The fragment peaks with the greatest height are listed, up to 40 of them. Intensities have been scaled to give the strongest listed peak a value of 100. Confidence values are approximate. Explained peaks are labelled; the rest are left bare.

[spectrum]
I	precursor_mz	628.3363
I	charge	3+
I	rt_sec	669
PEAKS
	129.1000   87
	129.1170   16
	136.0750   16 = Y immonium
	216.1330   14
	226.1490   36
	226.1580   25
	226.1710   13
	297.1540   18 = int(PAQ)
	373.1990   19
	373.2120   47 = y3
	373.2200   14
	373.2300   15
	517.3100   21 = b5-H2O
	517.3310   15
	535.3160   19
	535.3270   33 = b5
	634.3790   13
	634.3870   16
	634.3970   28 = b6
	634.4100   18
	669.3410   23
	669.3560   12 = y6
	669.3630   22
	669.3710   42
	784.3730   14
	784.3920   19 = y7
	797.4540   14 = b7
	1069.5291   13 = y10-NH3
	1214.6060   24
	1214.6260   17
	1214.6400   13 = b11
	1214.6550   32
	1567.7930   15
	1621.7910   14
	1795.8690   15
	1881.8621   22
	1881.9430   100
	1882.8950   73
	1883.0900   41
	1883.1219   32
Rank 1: [-17.0265]-QPVKVVYSSKDPAQPKE
Match confidence: probable, 90%
Modified residues: cyclisation to pyroglutamate on the N-terminus
Chemical formula: C85H135N21O27
Monoisotopic mass: 1881.9836 Da
Backbone bonds with an ion: 6 of 16
Protein's organism: Homo sapiens
Neutral mass: 1881.987 Da
Order not fixed by the main ion series: Q1-V5, S8-K10, P12-Q14, P15-E17

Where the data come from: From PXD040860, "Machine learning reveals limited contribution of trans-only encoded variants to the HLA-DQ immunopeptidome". The sample derives from Homo sapiens. Conditions of this sample: run type: fraction series; strain: IHW09060; material: HLA-homozygous B lymphoblastoid cells; medium: RPMI with 15% fetal bovine serum and sodium pyruvate; extract: HLA-DQ-bound peptides (SPVL3 antibody affinity eluate); fraction: RP-HPLC fraction 18. Digestion protocol: none (no protease). Mass spectrometer used: TripleTOF 5600.